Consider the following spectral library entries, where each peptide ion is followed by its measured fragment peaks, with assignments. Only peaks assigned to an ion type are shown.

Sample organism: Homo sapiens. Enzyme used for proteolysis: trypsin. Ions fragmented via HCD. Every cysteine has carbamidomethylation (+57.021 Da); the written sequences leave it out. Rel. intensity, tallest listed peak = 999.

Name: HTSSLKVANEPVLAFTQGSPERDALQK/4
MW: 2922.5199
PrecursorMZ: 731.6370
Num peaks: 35
101.072 157 Imm-Q
110.072 872 Imm-H
120.081 351 Imm-F
129.103 837 y1-H2O+
130.086 220 y1-NH3+
147.113 385 y1+
169.133 204 internal-PV-CO
197.129 190 internal-PV
239.114 438 b2+
257.162 107 y2-H2O+
258.145 144 y2-NH3+
275.172 114 y2+
459.294 133 y4+
508.253 159 b5-H2O+
525.273 146 b10-H2O++
525.766 185 b10-NH3++
526.265 321 b5+
534.282 167 b10++
619.667 249 y17+++
632.337 123 b12++
665.344 128 y12++
688.881 146 b13++
724.401 155 b14++
727.139 384 precursor-H2O++++
727.386 776 precursor-NH3++++
727.636 851 precursor-NH3++++ M+1
738.876 210 y13++
774.395 313 y14++
830.937 423 y15++
895.808 123 y25+++
928.999 999 y17++
1050.536 170 y19++
1067.549 146 b10+
1086.061 146 y20++
1100.571 158 y10+
Chance of being right: 99%